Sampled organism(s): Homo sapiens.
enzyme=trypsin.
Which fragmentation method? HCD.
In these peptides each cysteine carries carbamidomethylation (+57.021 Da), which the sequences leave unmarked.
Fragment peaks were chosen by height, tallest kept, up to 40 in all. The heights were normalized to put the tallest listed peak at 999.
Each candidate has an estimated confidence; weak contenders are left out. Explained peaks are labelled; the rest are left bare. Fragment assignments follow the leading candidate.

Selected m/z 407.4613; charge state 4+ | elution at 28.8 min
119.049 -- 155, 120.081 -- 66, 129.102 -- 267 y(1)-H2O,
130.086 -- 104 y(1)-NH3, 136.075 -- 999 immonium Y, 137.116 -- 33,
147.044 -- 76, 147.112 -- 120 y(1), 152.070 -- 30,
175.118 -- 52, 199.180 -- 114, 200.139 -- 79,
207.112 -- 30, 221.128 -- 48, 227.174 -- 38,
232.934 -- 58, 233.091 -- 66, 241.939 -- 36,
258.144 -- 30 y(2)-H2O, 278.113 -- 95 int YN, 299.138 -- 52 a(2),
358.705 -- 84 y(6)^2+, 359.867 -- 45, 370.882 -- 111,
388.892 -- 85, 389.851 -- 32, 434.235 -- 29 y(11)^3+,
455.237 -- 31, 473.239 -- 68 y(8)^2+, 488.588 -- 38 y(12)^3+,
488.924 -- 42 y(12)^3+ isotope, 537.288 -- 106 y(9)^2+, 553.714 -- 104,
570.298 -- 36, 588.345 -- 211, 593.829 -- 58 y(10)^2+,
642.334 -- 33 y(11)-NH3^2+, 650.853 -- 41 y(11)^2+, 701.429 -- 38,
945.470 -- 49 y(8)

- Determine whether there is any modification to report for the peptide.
  Modifications to report: none.

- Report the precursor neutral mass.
  With 1.00728 as the proton mass, (m/z − 1.00728) × 4 = 1625.816 Da.

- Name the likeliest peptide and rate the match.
  YYNLKNDGRQVEK [99%]

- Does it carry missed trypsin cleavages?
  missed=2; after K5 and R9.

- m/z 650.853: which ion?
  m/z 650.853 represents y(11)^2+, namely the last 11 residues (NLKNDGRQVEK), charge 2+.